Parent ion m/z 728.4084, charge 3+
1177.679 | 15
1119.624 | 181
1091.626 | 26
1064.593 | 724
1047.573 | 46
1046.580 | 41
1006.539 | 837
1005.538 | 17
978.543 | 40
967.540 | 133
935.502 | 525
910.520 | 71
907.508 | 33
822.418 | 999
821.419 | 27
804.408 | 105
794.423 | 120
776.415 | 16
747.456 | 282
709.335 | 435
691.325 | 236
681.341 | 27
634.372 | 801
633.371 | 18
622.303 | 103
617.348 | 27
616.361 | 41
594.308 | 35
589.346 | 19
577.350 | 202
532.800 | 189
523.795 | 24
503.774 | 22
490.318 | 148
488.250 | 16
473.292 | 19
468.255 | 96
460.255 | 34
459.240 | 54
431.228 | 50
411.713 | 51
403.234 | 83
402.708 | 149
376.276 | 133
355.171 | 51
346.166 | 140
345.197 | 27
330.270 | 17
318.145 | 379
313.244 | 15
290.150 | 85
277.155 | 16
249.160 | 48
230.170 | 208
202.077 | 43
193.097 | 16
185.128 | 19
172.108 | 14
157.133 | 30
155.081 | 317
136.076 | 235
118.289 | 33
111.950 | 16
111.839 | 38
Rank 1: [+229.1629]-DNYSLLAIPGYLGSNK[+229.1629]
ID confidence: 50%
Other contenders: [+229.1629]-DNYSILAIPGYLGSNK[+229.1629] (50%)
Leucine and isoleucine cannot be told apart here.
Precursor neutral mass: 2182.203 Da
Labelled peaks (first sequence): {"y1": 376.28, "y2": 490.32, "y3": 577.35, "y4": 634.37, "y5": 747.46, "y6": 910.52, "y7": 967.54, "y8": 1064.59, "y8^2": 532.80, "y9": 1177.68, "y9^2": 589.35, "b1": 345.20, "b2": 459.24, "b3": 622.30, "b4": 709.34, "b5": 822.42, "b6": 935.50, "b7": 1006.54, "b8": 1119.62, "y2-17": 473.29, "y4-18": 616.36, "y4-17": 617.35, "y8-18": 1046.58, "y8-17": 1047.57, "y8-18^2": 523.80, "b4-18": 691.33, "b5-18": 804.41, "a3": 594.31, "a4": 681.34, "a5": 794.42, "a6": 907.51, "a7": 978.54, "a8": 1091.63, "PG internal": 155.08, "LA-28 internal": 157.13, "LA internal": 185.13, "YL-28 internal": 249.16, "YL internal": 277.16, "PGY internal": 318.15, "IPGY internal": 431.23, "PGYLG internal": 488.25, "Imm-Y": 136.08, "tag ion": 230.17}

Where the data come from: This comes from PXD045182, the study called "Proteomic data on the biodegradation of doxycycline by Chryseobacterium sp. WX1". Organism of origin: Chryseobacterium sp. P567. Sample conditions: strain: WX1; material: cells; time: 24 h; medium: doxycycline degradation medium. The protease here was trypsin. Instrument: Orbitrap Exploris 480 (fragmentation by HCD).